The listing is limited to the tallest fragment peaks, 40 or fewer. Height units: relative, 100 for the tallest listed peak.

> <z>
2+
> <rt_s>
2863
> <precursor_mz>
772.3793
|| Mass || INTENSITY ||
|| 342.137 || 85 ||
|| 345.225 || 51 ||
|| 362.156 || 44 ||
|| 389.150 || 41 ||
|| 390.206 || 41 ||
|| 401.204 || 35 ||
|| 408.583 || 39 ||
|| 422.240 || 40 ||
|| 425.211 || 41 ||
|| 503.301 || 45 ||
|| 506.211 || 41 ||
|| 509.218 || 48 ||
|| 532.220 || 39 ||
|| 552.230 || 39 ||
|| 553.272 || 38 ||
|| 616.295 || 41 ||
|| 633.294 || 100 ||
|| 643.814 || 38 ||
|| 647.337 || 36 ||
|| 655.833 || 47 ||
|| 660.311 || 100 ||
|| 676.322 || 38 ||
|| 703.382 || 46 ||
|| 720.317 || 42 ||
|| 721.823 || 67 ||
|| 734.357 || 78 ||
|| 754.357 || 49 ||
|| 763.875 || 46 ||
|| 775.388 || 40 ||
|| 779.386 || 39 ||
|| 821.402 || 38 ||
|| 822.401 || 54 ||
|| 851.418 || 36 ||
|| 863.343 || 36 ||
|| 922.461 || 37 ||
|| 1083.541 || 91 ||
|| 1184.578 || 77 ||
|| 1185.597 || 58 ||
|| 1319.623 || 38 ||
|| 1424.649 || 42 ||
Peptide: (+57.02)-GGSTTGSQFLEQFK
Certainty: 35%
Also possible: nothing close
Observed mass: 1542.744 Da
Annotated peaks:
m/z 422.240: y3
m/z 1083.541: y9
m/z 1184.578: y10
m/z 647.337: y5-NH3
m/z 922.461: y7-NH3
m/z 342.137: b4-H2O
m/z 863.343: b9-NH3

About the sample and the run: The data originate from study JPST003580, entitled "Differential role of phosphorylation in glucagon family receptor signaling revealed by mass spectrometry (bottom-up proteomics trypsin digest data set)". In terms of species, the sample is from Homo sapiens. Sample conditions: strain: FreeStyle 293-F; material: cells; treatment: glucagon (1-29); dose: 1 µM; time: 10 min. Proteolysis was carried out with trypsin.